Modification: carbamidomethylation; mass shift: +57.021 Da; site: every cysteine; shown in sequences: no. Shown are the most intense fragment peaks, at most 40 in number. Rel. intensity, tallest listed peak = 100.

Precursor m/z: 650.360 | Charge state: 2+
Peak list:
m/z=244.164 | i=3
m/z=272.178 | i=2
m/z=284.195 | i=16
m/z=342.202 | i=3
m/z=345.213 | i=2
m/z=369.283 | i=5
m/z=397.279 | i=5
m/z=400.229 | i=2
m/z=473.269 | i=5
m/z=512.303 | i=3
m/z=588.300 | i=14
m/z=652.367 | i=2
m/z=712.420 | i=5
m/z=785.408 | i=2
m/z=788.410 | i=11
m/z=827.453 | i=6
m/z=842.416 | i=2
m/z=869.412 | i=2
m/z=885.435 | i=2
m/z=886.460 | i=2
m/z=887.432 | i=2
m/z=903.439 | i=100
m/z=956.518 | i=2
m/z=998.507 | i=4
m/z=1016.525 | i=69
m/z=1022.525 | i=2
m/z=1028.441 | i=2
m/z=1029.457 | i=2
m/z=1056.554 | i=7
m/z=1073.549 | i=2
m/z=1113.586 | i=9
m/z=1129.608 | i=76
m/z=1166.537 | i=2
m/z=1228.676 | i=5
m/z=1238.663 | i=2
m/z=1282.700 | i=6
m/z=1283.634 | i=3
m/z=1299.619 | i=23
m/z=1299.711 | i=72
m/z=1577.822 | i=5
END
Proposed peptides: {"AVLIDK(+72.02)DQTPK": "strong"}
Formula: C57H98N14O20; Bond coverage: 9 of 10; From protein: 3-hydroxyisobutyryl-CoA hydrolase, mitochondrial (Hibch, Q8QZS1); Taxon: Mus musculus
Annotation:
903.44 y7
1129.61 y9
1299.71 p
1016.53 y8
284.20 b3
588.30 y5
788.41 y6
1056.55 b9
827.45 b7
397.28 b4
1228.68 y10
369.28 a4
473.27 y4
712.42 b6
998.51 y8-H2O
244.16 y2
512.30 b5
342.20 LID internal
345.21 y3
885.44 y7-H2O

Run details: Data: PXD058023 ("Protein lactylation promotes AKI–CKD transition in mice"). The sample material stems from Mus musculus. The sample: material: kidney. The proteins underwent trypsin digestion. Instrument = timsTOF Pro. Multiply charged fragments may be listed at their singly charged m/z, since the data were charge-deconvoluted.